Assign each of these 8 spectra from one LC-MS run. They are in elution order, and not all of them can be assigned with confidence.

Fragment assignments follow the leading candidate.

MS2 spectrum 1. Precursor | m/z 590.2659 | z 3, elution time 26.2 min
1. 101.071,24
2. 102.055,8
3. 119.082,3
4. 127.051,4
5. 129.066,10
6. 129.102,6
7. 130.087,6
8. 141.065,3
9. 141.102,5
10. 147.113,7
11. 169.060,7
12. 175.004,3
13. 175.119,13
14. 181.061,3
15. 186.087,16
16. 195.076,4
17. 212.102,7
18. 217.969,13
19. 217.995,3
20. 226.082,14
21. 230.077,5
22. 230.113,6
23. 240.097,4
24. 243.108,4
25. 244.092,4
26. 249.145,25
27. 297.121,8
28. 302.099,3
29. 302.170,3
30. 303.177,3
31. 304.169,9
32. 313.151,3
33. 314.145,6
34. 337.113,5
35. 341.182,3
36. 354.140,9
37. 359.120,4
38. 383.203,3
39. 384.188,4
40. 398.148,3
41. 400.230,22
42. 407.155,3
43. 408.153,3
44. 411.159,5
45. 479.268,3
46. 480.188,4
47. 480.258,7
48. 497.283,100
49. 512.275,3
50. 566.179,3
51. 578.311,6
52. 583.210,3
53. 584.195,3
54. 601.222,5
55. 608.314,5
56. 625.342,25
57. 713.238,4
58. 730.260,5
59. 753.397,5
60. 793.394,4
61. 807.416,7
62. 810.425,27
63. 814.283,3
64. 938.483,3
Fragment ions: 175.119 -> y1 +R; 303.177 -> y2 +Q; 400.230 -> y3 +P; 497.283 -> y4 +P; 249.145 -> y4(2+); 625.342 -> y5 +Q; 753.397 -> y6 +Q; 810.425 -> y7 +G; 938.483 -> y8 +Q; 244.092 -> b2 +EN; 601.222 -> b5 +QGD[Carbamidomethyl]; 730.260 -> b6 +E; 383.203 -> y3-NH3; 480.258 -> y4-NH3; 608.314 -> y5-NH3; 793.394 -> y7-NH3; 226.082 -> b2-H2O; 354.140 -> b3-H2O; 411.159 -> b4-H2O; 583.210 -> b5-H2O; 584.195 -> b5-NH3; 713.238 -> b6-NH3; 814.283 -> b7-NH3; 102.055 -> a1; 186.087 -> internal-QG; 212.102 -> internal-TQ-H2O; 230.077 -> internal-GD[Carbamidomethyl]; 230.113 -> internal-TQ; 243.108 -> internal-NQ; 302.099 -> internal-D[Carbamidomethyl]E; 314.145 -> internal-QGQ; 359.120 -> internal-GD[Carbamidomethyl]E; 101.071 -> Imm-Q
Best candidate: ENQGD[Carbamidomethyl]ETQGQQPPQR (likely)

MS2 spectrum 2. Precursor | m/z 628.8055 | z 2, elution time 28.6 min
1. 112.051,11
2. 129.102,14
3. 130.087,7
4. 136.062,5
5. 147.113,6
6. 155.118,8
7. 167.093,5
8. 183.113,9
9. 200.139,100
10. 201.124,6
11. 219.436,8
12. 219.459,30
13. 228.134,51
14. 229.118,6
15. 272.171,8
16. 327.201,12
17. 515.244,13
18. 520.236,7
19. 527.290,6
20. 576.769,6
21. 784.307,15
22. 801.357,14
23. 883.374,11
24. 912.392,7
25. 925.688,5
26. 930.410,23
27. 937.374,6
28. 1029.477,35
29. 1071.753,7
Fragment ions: 147.113 -> y1 +K; 527.290 -> y4 +SH[Carbamidomethyl]V; 801.357 -> y6 +C[Carbamidomethyl]N; 930.410 -> y7 +E; 1029.477 -> y8 +V; 515.244 -> y8(2+); 228.134 -> b2 +NI; 327.201 -> b3 +V; 129.102 -> y1-H2O; 130.087 -> y1-NH3; 912.392 -> y7-H2O; 200.139 -> a2; 201.124 -> internal-VE-CO; 229.118 -> internal-VE
Best candidate: NIVEC[Carbamidomethyl]NSH[Carbamidomethyl]VK (likely)

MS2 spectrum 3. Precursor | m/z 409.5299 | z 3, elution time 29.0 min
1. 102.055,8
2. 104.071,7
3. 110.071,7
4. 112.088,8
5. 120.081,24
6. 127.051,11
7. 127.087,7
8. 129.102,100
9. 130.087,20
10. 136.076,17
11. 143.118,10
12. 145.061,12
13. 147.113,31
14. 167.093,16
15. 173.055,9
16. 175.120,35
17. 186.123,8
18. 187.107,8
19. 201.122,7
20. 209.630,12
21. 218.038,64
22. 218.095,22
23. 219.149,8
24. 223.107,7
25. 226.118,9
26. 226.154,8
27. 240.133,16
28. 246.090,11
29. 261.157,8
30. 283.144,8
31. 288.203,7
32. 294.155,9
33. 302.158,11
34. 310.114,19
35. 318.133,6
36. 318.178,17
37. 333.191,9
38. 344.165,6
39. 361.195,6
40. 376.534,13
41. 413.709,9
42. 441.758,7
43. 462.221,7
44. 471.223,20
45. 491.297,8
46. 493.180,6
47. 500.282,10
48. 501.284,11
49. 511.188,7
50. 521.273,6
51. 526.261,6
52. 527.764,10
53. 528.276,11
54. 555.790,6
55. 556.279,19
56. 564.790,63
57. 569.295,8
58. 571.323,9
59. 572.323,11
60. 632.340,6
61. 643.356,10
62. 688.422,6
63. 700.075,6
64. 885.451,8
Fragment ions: 147.113 -> y1 +K; 261.157 -> y2 +N; 318.178 -> y3 +G; 632.340 -> y6 +SNI; 413.709 -> y7(2+) +H[Carbamidomethyl]; 471.223 -> y8(2+) +D; 527.764 -> y9(2+) +I; 556.279 -> y10(2+) +G; 173.055 -> b2 +DG; 129.102 -> y1-H2O; 130.087 -> y1-NH3; 528.276 -> y5-NH3; 462.221 -> y8-H2O(2+); 145.061 -> a2; 511.188 -> internal-DH[Carbamidomethyl]SN; 110.071 -> Imm-H
Best candidate: DGIDH[Carbamidomethyl]SNIGNK (likely)

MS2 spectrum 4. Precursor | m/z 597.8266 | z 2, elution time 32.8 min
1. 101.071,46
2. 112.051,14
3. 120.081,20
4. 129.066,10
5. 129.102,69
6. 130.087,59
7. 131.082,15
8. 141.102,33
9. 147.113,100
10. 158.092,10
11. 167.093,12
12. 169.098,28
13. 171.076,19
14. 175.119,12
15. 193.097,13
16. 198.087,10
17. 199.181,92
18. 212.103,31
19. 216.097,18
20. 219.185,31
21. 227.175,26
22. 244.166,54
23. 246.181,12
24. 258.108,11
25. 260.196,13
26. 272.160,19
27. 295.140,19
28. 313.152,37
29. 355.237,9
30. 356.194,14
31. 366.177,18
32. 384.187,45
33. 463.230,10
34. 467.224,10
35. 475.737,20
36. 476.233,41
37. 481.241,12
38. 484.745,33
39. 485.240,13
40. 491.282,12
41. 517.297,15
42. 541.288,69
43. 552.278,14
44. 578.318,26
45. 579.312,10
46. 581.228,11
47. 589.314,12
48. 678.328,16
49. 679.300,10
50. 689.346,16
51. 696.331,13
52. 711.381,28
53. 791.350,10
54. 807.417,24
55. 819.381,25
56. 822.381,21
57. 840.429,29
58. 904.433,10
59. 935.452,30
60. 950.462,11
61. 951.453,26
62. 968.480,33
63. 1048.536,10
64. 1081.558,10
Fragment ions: no ion series assigned
Best candidate: unknown

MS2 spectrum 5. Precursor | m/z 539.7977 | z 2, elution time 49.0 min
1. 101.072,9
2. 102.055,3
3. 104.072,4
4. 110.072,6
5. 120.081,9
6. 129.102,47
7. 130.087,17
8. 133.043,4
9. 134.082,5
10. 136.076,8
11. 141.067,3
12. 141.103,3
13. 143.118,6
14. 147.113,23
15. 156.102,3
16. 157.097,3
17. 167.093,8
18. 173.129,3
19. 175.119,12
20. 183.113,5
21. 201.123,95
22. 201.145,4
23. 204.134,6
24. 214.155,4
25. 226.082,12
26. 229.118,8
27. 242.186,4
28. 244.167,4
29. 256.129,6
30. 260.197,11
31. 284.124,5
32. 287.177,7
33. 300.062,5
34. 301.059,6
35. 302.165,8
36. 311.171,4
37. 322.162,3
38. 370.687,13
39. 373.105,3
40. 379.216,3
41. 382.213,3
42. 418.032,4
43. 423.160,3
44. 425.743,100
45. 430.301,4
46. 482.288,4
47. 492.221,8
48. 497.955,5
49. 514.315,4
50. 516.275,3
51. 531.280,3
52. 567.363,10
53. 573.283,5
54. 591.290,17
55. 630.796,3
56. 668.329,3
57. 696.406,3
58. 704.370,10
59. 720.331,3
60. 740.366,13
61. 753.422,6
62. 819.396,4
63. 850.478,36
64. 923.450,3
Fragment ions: 147.113 -> y1 +K; 260.197 -> y2 +L; 430.301 -> y4 +AV; 567.363 -> y5 +H; 753.422 -> y6 +E[Carbamidomethyl]; 850.478 -> y7 +P; 425.743 -> y7(2+); 482.288 -> y8(2+) +L; 229.118 -> b2 +DL; 720.331 -> b6; 819.396 -> b7 +V; 129.102 -> y1-H2O; 130.087 -> y1-NH3; 242.186 -> y2-H2O; 201.123 -> a2; 531.280 -> precursor-NH3(2+); 256.129 -> internal-PE[Carbamidomethyl]-CO; 284.124 -> internal-PE[Carbamidomethyl]; 492.221 -> internal-PE[Carbamidomethyl]HA; 591.290 -> internal-PE[Carbamidomethyl]HAV; 704.370 -> internal-PE[Carbamidomethyl]HAVL; 110.072 -> Imm-H
Best candidate: DLPE[Carbamidomethyl]HAVLK (likely)

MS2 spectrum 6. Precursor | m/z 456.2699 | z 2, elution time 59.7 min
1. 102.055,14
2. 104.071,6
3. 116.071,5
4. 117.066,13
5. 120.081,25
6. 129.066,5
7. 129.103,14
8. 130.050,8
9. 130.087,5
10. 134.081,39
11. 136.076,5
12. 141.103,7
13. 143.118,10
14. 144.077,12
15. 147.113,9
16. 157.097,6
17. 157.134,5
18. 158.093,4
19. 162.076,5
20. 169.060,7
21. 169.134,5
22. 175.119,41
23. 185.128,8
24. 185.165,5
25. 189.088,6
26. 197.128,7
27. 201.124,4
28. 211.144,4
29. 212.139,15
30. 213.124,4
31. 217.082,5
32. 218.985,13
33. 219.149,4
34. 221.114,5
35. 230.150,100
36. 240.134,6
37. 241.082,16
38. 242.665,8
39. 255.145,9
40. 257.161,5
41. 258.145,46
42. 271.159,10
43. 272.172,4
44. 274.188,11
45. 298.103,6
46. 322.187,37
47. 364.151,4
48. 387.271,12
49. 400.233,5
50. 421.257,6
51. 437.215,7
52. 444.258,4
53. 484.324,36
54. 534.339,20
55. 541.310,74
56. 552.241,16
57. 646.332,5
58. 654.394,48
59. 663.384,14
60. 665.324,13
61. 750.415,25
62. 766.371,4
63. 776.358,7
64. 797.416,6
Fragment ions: 175.119 -> y1 +R; 272.172 -> y2 +P; 444.258 -> y4 +TA; 541.310 -> y5 +P; 271.159 -> y5(2+); 654.394 -> y6 +L; 258.145 -> b2 +[Carbamidomethyl]-SI; 158.093 -> y1-NH3; 255.145 -> y2-NH3; 240.134 -> b2-H2O; 117.066 -> a1; 230.150 -> a2; 211.144 -> internal-LP
Best candidate: [Carbamidomethyl]-SILPTAPR (likely)

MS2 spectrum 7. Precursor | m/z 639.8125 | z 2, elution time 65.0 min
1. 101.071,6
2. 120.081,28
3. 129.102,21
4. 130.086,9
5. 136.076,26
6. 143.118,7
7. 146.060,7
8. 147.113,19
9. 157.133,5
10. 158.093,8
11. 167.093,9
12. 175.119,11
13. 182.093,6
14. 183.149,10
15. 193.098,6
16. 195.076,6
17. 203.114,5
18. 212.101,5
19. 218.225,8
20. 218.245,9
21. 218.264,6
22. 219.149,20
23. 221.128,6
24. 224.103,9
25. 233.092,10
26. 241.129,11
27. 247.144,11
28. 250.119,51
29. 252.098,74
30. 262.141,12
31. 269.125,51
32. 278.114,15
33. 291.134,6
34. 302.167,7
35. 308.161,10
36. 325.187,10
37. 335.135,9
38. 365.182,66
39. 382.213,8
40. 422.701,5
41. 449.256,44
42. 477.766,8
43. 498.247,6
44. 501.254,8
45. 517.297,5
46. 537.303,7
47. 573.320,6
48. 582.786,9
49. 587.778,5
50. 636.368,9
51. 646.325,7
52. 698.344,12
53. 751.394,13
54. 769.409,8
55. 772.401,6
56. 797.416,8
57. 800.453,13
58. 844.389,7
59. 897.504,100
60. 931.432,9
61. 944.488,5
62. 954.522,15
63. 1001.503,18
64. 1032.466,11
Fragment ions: 147.113 -> y1 +K; 262.141 -> y2 +D; 698.344 -> y5 +H[Carbamidomethyl]IE; 797.416 -> y6 +V; 944.488 -> y7 +F; 1001.503 -> y8 +G; 501.254 -> y8(2+); 582.786 -> y9(2+) +Y; 278.114 -> b2 +NY; 335.135 -> b3 +G; 129.102 -> y1-H2O; 130.086 -> y1-NH3; 250.119 -> a2; 498.247 -> internal-GFVH[Carbamidomethyl]; 120.081 -> Imm-F; 136.076 -> Imm-Y
Best candidate: NYGFVH[Carbamidomethyl]IEDK (unlikely); or NYGFVHIE[Carbamidomethyl]DK (unlikely)
The peaks do not settle the modification site.

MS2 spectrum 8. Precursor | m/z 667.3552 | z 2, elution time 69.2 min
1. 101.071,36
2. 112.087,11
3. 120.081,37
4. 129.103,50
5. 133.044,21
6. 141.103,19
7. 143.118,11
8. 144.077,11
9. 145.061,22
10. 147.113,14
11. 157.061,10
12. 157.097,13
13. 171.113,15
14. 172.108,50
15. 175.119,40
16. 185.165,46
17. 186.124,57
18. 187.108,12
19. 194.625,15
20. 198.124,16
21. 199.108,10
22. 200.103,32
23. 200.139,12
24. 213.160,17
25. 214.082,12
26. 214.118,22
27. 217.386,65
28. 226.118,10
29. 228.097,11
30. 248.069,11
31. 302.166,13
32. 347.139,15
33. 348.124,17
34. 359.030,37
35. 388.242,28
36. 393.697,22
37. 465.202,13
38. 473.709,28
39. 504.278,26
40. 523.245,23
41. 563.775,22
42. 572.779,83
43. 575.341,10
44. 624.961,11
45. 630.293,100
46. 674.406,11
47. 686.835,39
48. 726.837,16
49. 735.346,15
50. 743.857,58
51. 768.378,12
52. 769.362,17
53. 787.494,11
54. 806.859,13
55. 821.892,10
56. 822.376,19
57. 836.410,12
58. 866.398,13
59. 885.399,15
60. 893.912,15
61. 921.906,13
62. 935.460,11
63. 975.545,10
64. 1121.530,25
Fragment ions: 147.113 -> y1 +K; 575.341 -> y5; 674.406 -> y6 +V; 787.494 -> y7 +L; 200.103 -> b2 +[Carbamidomethyl]-AA; 347.139 -> b3 +M[Oxidation]; 129.103 -> y1-H2O; 101.071 -> a1; 172.108 -> a2
Best candidate: [Carbamidomethyl]-AAM[Oxidation]EALVVEVTK (unlikely)

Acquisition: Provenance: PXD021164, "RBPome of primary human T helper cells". The sample material stems from Homo sapiens. Proteolytic enzyme: trypsin. Measured on Q Exactive HF (HCD).